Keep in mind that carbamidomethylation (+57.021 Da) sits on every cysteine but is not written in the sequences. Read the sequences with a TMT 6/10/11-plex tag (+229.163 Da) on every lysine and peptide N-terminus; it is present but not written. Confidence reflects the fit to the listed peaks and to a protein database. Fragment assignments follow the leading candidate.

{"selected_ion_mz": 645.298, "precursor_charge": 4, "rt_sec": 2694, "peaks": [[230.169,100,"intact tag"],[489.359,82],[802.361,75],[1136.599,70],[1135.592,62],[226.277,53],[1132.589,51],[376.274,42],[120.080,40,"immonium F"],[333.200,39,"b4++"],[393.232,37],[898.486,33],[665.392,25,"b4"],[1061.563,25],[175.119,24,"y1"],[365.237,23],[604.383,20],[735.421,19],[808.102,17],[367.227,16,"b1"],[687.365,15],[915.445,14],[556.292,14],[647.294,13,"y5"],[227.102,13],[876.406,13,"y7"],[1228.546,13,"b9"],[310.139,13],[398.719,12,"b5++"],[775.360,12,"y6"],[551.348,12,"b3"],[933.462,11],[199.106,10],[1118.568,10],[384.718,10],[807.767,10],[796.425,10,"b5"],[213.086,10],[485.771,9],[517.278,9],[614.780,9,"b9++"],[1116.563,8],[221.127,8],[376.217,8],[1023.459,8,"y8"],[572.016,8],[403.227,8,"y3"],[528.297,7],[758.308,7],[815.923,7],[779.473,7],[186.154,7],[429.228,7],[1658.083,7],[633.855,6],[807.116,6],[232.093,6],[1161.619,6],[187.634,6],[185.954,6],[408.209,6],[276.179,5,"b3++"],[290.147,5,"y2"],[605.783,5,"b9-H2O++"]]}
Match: HLANMMGEDPETFTQEDIDR, probability 99%
PTMs: only the fixed ones
Calculated mass: 2577.1678 Da
Share of listed intensity explained: 30%
Cleavages seen: 12 of 19
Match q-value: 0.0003
Organism: Homo sapiens
Observed mass: 2577.163 Da
Order not shown by the fragments: L2-A3, M6-D9, P10-T12, E16-D17

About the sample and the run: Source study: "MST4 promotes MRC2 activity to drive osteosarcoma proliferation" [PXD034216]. organism=Homo sapiens. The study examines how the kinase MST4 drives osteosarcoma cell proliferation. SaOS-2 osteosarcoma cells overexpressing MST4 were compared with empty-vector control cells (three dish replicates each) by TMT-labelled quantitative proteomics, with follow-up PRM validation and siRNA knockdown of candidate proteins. Experimental condition: strain: SaOS-2; material: osteosarcoma cells; tmt mix: MST4 overexpression and empty vector control, three replicates each. The peptides result from digestion with trypsin. Note that the data were acquired on Orbitrap Fusion with HCD fragmentation.